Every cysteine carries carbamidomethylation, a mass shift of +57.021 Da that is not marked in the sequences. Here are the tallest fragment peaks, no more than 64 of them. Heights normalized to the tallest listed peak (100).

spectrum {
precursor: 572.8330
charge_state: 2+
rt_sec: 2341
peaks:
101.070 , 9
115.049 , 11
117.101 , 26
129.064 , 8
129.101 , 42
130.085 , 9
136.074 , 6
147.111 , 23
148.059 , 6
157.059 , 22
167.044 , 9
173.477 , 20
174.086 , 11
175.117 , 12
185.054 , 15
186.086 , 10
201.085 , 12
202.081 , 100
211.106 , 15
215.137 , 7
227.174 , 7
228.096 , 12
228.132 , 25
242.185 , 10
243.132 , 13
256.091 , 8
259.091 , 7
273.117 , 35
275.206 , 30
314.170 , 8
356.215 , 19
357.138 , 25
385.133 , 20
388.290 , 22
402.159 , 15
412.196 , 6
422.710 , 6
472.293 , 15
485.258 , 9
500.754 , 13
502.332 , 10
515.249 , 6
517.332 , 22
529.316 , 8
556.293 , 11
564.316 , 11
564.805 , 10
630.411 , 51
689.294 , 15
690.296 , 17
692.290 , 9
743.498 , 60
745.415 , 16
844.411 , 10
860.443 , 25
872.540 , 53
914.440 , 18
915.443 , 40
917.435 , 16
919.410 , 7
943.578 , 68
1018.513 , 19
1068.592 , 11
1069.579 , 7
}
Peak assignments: 147.111 [y1] | 275.206 [y2] | 388.290 [y3] | 517.332 [y4] | 630.411 [y5] | 743.498 [y6] | 872.540 [y7] | 943.578 [y8] | 472.293 [y8^2] | 529.316 [y9^2] | 202.081 [b2] | 273.117 [b3] | 402.159 [b4] | 515.249 [b5] | 129.101 [y1-18] | 130.085 [y1-17] | 185.054 [b2-17] | 256.091 [b3-17] | 385.133 [b4-17] | 174.086 [a2] | 564.316 [precursor-17^2] | 186.086 [NA internal] | 201.085 [AE internal] | 215.137 [EL-28 internal] | 227.174 [LL internal] | 242.185 [IK internal] | 243.132 [EL internal] | 314.170 [AEL internal] | 356.215 [ELL internal] | 485.258 [ELLE internal]
Best candidate: SNAELLEIKK [confident]
Formula: C50H89N13O17 | Error: +1.3 ppm | Cleavages seen: 9 of 9 | Taxon: Labeo rohita

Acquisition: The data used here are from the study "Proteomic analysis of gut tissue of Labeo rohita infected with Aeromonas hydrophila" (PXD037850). The sample was obtained from Labeo rohita. The sample: material: intestine tissue; treatment: vehicle (PBS injection); time: 48 hours post infection. Digestion was done with trypsin. Fragmentation was carried out by HCD, with Orbitrap Fusion as the instrument.